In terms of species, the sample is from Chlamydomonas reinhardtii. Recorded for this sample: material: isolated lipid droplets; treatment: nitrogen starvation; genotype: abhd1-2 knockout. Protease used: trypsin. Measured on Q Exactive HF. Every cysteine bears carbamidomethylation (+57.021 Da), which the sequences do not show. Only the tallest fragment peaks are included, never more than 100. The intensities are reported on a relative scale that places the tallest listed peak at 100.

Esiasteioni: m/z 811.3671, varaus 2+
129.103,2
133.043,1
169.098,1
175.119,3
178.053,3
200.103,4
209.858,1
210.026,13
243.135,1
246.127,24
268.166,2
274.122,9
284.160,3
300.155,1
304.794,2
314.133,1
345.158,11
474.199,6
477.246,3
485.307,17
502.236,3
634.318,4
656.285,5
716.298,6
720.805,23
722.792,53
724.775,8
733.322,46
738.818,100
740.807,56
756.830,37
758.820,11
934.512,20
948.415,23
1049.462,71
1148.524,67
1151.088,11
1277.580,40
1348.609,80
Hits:
* CIAEVTNTPW[+31.9898]NER | 85%
* something else | 15%
Chemical formula: C67H104N20O25S
Precursor mass error: -0.4 ppm
Matched intensity: 50%
Observed mass: 1620.720 Da
Residues the ladder does not order: C1-I2, N7-T8, P9-E12
Assignments:
- 133.04: a1
- 175.12: y1
- 246.13: a2
- 274.12: b2
- 300.16: internal AEV
- 345.16: b3
- 474.20: b4
- 716.30: y5-NH3
- 733.32: y5
- 948.42: y7
- 1049.46: y8
- 1148.52: y9
- 1277.58: y10
- 1348.61: y11